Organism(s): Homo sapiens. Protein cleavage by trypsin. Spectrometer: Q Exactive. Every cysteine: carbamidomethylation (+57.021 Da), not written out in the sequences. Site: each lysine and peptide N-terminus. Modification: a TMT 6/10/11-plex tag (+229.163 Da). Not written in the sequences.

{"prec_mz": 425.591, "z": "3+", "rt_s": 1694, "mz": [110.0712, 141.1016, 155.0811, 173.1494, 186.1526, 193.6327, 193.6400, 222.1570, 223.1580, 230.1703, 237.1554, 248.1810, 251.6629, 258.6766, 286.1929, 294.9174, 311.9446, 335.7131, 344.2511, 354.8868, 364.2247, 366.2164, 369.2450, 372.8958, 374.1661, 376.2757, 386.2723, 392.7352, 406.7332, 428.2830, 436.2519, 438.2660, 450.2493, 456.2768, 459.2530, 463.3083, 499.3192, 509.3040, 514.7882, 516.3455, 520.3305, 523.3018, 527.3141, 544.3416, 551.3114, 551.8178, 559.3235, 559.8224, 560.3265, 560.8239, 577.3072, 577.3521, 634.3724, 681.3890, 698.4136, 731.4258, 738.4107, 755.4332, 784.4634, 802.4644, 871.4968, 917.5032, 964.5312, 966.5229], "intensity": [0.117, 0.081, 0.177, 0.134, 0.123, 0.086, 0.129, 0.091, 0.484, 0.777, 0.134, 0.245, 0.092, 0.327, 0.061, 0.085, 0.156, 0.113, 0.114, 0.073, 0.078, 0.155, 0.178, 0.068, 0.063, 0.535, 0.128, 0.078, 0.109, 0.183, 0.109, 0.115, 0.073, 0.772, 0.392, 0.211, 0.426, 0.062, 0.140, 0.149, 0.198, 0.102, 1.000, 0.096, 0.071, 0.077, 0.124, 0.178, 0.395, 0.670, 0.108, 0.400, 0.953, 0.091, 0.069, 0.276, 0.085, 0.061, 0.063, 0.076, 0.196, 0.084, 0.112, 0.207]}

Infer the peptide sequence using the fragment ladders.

Charge 3+ and m/z 425.591 put the neutral mass of the precursor at 1273.751 Da.

The y ions, taken from the C-terminus, build up from water plus a proton (19.018):
y1 376.2757: +357.2579 = K(+229.16)
y2 463.3083: +87.0326 = S
y3 520.3305: +57.0222 = G
y4 577.3521: +57.0216 = G
y5 634.3724: +57.0203 = G
y6 731.4258: +97.0534 = P
y7 802.4644: +71.0386 = A
Difference between MH+ and the last y ion: 472.29 = a gap, perhaps R + S, after taking off the terminal +229.16

Take a proton (1.007) as the start and read the b series from the N-terminus:
b1 386.2723: +385.2650 = R with the terminal +229.16
b3 544.3416: +158.0693 = a gap, perhaps A + S, or G + T
b5 698.4136: +154.0720 = a gap, perhaps G + P
b6 755.4332: +57.0196 = G
From the final b ion to the full peptide (MH+, water subtracted): 501.31 = residues left unassigned

Given the precursor mass, the b ion at 386.2723 and the y ion at 802.4644 break bonds that are 87.03 apart: S

Assigned peptide RSAPGGGSK, theoretical mass 1273.751 Da.

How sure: 0.99
Peak labels: 155.0811 [int. PG], 193.6400 [b1 2+], 230.1703 [cleaved tag], 237.1554 [b2 2+], 251.6629 [y3-H2O 2+], 366.2164 [y6 2+], 376.2757 [y1], 386.2723 [b1], 406.7332 [b7 2+], 450.2493 [b8 2+], 456.2768 [b2-NH3], 463.3083 [y2], 516.3455 [a3], 520.3305 [y3], 527.3141 [b3-NH3], 544.3416 [b3], 560.3265 [y4-NH3], 577.3521 [y4], 634.3724 [y5], 681.3890 [b5-NH3], 698.4136 [b5], 731.4258 [y6], 738.4107 [b6-NH3], 755.4332 [b6], 802.4644 [y7]